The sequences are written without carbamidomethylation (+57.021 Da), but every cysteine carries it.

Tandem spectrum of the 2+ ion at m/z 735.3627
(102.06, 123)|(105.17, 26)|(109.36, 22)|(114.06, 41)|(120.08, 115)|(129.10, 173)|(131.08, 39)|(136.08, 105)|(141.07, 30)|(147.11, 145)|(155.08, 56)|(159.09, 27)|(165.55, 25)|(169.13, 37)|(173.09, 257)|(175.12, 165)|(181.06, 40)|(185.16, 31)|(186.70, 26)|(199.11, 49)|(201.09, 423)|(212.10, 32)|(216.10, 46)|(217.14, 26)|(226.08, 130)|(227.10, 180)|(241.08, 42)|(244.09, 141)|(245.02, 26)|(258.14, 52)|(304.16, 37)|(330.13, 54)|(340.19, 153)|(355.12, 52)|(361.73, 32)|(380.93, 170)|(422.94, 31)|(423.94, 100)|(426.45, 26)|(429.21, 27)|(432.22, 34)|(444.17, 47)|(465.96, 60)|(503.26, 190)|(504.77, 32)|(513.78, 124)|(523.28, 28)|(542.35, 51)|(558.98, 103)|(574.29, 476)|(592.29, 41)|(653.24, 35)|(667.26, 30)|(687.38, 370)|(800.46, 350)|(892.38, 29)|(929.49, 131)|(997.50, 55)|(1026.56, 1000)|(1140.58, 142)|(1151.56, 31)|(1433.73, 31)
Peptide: AEENPELLAAQER [99%]
Mass error: -3.4 ppm; Matched intensity: 70%; Backbone bonds with an ion: 11 of 12; Neutral mass: 1468.711 Da
What each peak is:
| m/z | ion |
|---|---|
| 102.06 | Imm-E |
| 173.09 | a2 |
| 175.12 | y1 |
| 199.11 | int(PE-CO) |
| 201.09 | b2 |
| 212.10 | int(NP) |
| 216.10 | int(EN-CO) |
| 226.08 | int(EN-H2O) |
| 227.10 | int(PE) |
| 244.09 | int(EN) |
| 304.16 | y2 |
| 330.13 | b3 |
| 340.19 | int(PEL) |
| 432.22 | y3 |
| 444.17 | b4 |
| 503.26 | y4 |
| 504.77 | y9-H2O++ |
| 513.78 | y9++ |
| 574.29 | y5 |
| 653.24 | b6-NH3 |
| 687.38 | y6 |
| 800.46 | y7 |
| 929.49 | y8 |
| 1026.56 | y9 |
| 1140.58 | y10 |

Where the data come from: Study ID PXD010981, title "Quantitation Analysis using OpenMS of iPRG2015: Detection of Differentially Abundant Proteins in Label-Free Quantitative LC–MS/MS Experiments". The biological source of the sample is Saccharomyces cerevisiae. Recorded for this sample: strain: S288c (ATCC 204508); material: tryptic digest of whole cells with spiked-in protein digests; spike-in mixture: sample 1. The protein sample was treated with trypsin for digestion. Instrument used: Q Exactive. Fragmentation used: HCD.